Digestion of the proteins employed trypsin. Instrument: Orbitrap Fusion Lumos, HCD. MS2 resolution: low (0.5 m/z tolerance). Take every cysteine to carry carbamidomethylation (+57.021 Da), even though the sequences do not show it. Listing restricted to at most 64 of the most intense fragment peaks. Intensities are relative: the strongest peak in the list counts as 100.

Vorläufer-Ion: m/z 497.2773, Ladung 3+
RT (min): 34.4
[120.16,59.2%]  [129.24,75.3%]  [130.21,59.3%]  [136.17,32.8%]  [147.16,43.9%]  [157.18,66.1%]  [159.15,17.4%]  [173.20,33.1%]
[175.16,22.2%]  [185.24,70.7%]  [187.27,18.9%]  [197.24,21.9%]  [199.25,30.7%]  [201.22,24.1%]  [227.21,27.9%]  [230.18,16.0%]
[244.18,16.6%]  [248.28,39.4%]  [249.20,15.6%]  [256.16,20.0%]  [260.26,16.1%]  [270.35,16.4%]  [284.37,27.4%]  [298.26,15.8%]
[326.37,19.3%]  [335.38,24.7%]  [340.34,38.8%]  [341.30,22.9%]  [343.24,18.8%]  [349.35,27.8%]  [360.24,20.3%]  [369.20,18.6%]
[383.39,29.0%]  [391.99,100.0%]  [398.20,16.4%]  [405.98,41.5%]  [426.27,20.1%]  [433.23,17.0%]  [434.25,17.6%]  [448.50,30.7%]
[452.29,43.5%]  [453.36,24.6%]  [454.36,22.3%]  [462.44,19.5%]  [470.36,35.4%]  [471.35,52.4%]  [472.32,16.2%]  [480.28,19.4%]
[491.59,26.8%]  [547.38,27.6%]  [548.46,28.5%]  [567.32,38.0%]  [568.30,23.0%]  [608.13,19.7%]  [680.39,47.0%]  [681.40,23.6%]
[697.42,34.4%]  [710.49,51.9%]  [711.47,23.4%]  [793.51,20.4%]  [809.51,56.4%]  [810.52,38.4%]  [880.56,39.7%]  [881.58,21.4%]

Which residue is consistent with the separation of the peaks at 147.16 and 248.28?
The interval measures 101.12 and matches threonine (T), residue mass 101.05.

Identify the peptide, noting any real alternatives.
1. RWKPEILDGFTK	0.99

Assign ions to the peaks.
{"120.16": "imm F", "129.24": "a1 or y1-H2O", "147.16": "y1", "159.15": "imm W", "230.18": "y2-H2O", "248.28": "y2", "284.37": "y5++", "343.24": "b2", "349.35": "b5++", "405.98": "b6++", "434.25": "y4-H2O", "452.29": "y4", "462.44": "b7++", "471.35": "b3", "472.32": "b3 isotope", "491.59": "precursor-H2O+++", "548.46": "b9++", "567.32": "y5", "680.39": "y6", "681.40": "y6 isotope", "697.42": "b5", "793.51": "y7"}